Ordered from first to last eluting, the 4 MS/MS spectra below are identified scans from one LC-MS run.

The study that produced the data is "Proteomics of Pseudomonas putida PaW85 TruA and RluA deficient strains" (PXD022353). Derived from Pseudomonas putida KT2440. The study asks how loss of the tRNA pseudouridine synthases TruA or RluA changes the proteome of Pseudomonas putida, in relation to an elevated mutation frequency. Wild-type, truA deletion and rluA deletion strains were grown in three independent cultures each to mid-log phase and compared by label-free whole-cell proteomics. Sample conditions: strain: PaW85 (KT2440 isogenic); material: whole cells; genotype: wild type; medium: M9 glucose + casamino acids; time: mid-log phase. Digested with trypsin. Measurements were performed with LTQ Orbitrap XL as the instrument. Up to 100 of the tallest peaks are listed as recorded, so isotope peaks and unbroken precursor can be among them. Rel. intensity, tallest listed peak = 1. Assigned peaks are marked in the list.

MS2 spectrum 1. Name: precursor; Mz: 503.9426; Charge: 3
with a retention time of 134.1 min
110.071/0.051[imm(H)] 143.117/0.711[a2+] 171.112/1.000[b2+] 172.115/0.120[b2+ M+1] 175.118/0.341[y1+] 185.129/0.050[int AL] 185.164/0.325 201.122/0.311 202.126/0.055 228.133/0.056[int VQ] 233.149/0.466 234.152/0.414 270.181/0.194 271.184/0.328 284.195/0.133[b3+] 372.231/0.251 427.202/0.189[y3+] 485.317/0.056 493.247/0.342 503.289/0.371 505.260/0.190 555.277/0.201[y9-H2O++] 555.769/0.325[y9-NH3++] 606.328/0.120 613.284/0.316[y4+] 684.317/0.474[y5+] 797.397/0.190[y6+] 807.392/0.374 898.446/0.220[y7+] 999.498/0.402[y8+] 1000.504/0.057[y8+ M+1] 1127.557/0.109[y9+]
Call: VALVQTTLAWHDR
Certainty: very strong
Also possible: none
Mods: none
Precursor error: -2.6 ppm
Bond coverage: 10 of 12
Residues whose order the peaks leave open: V1-A2, H11-D12

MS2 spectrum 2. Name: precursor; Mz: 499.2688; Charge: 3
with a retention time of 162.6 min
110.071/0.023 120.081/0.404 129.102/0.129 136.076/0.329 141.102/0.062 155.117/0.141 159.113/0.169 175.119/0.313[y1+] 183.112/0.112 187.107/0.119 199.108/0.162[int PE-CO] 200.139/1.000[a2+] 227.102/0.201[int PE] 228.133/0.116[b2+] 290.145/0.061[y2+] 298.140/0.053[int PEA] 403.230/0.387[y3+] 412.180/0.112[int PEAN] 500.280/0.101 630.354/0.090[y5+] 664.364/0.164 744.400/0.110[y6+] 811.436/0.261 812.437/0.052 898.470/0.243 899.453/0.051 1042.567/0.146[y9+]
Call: NIPEANLNNILDR
Certainty: very strong
Also possible: none
Mods: none
Precursor error: +3.7 ppm
Bond coverage: 7 of 12
Residues whose order the peaks leave open: N1-I2, P3-E4, A5-L7, N9-I10

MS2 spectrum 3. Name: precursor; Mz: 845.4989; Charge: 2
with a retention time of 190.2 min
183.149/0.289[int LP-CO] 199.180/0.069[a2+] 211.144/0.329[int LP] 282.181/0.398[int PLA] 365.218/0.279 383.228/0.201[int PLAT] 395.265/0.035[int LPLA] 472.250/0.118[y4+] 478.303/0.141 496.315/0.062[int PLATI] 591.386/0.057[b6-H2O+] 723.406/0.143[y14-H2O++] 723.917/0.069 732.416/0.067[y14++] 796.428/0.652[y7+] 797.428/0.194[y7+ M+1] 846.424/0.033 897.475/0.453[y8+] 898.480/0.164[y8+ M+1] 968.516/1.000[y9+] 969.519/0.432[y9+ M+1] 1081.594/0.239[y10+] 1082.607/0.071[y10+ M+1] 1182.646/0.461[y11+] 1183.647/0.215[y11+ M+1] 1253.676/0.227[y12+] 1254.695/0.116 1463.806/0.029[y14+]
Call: LLPLATIATPNLPEAR
Certainty: very strong
Also possible: none
Mods: none
Precursor error: +0.4 ppm
Bond coverage: 8 of 15
Residues whose order the peaks leave open: P3-L4, P10-L12, P13-R16

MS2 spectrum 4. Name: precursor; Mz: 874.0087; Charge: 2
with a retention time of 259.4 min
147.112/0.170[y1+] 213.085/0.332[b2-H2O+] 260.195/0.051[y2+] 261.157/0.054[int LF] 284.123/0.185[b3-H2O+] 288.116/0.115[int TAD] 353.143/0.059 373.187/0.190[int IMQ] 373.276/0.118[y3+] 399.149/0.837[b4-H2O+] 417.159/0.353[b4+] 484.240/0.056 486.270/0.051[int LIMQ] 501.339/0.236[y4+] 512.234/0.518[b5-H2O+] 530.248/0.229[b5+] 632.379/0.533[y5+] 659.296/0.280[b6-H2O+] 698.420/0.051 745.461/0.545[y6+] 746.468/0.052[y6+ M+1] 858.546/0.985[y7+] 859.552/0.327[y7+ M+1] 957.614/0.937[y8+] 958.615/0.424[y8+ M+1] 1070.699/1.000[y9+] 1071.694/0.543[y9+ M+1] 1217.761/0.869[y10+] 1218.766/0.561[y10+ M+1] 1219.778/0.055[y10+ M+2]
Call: ETADLFLVLIMQLLK
Certainty: very strong
Also possible: none
Mods: none
Precursor error: +1.6 ppm
Bond coverage: 11 of 14
Residues whose order the peaks leave open: E1-D4